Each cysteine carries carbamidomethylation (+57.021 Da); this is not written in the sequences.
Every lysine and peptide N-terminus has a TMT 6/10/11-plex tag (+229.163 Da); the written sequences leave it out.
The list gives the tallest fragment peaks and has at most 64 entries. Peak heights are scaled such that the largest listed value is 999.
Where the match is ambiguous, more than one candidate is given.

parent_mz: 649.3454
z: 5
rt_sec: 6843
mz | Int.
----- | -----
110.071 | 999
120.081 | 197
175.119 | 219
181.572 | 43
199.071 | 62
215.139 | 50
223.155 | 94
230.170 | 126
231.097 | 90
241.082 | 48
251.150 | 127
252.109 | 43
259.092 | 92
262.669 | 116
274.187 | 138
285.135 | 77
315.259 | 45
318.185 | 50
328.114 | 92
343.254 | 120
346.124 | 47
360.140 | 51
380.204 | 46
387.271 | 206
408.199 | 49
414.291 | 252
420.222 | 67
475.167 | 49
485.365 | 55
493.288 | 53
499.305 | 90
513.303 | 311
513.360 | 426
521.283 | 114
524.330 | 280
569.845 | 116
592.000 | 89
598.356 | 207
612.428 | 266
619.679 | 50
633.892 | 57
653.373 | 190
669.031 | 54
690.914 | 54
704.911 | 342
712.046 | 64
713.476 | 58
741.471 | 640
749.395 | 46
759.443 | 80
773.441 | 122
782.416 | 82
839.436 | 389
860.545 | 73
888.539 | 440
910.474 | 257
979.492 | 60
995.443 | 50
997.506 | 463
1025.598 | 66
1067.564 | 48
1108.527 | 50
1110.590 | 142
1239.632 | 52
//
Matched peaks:
  110.071 immonium H
  120.081 immonium F
  175.119 y1
  223.155 HL-CO internal
  230.170 whole tag
  231.097 TE internal
  241.082 EE-H2O internal
  251.150 HL internal
  252.109 NH internal
  259.092 EE internal
  262.669 y4^2
  274.187 y2
  285.135 FH internal
  315.259 a1
  318.185 y5-H2O^2
  328.114 DTE-H2O internal
  343.254 b1
  346.124 DTE internal
  360.140 TEE internal
  387.271 y3
  408.199 GVNH internal
  414.291 b2
  420.222 y7^2
  475.167 DTEE internal
  485.365 a3
  513.303 b7^2
  513.360 b3
  524.330 y4
  569.845 b8^2
  592.000 b14^3
  598.356 b9^2
  612.428 b4
  653.373 y5
  704.911 b11^2
  713.476 a5
  741.471 b5
  773.441 b12^2
  782.416 y6
  839.436 y7
  860.545 a6
  888.539 b6
  910.474 y8
  979.492 y9-H2O
  997.506 y9
  1025.598 b7
  1110.590 y10
  1239.632 y11
Match: LAVVEFHLGVNHIDTEELSAGEEHLVR
Match probability: 0.99
Modifications: only the fixed ones; Calculated monoisotopic mass: 3241.6934 Da; Backbone bonds with an ion: 23 of 26; Protein match: KIF-binding protein (Kifbp, Q6ZPU9); Protein's organism: Mus musculus; Residues the ladder does not order: V10-N11, I13-D14, T15-E16

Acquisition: Organism: Mus musculus. Conditions of this sample: strain: C57BL/6J background; material: hippocampus; time: postnatal day 20; extract: total proteome (phospho-enrichment flow-through), high-pH reversed-phase fraction; tmt mix: 5 control and 5 Ndr1/2 double knockout hippocampi; fraction: high-pH fraction 4. The enzyme used for digestion was trypsin. Instrument: Orbitrap Eclipse; fragmentation: HCD.